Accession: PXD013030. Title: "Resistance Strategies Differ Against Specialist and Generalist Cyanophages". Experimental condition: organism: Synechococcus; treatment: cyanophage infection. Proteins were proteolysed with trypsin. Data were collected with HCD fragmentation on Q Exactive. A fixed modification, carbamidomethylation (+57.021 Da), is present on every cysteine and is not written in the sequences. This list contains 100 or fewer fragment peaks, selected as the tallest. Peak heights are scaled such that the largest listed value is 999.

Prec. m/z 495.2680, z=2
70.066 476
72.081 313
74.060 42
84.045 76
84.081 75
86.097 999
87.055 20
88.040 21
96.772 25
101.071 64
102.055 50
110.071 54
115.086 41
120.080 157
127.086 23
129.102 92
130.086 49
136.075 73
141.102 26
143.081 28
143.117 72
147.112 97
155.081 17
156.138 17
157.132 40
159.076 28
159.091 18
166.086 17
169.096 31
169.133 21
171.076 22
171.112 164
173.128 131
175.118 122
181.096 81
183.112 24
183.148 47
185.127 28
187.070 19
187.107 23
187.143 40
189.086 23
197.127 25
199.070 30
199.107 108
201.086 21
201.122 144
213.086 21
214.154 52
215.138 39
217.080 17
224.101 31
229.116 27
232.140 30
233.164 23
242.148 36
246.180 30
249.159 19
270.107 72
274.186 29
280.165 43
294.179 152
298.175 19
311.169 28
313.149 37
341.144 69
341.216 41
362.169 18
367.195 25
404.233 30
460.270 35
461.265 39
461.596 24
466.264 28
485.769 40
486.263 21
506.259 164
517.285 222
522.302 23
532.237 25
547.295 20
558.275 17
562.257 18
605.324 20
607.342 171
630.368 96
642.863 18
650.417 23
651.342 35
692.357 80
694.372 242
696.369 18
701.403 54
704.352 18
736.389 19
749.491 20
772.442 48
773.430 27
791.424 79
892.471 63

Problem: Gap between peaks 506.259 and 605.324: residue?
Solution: Observed difference: 99.065. Matching residue: valine (V). Residue mass: 99.068.

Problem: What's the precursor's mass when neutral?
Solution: 988.521 Da, obtained as 2 × (m/z − 1.00728).

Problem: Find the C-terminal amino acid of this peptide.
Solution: That is lysine (K).

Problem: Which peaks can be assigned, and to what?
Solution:
70.066 immonium P
72.081 immonium V
74.060 immonium T
84.081 immonium K-NH3
88.040 immonium D
120.080 immonium F
129.102 y1-H2O
130.086 y1-NH3
147.112 y1
171.112 a2
181.096 b2-H2O
199.107 b2
280.165 b3-H2O
294.179 y2
298.175 b3
367.195 b4-H2O
466.264 b5-H2O
486.263 precursor-H2O 2+
506.259 y4
605.324 y5
692.357 y6
791.424 y7
892.471 y8

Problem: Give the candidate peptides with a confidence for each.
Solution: PTVSVPDFK [secure, 99%]

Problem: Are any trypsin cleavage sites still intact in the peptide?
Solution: No missed cleavages.

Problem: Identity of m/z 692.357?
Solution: m/z: 692.357 | Ion: y6 | Description: the last 6 residues (SVPDFK), charge 1+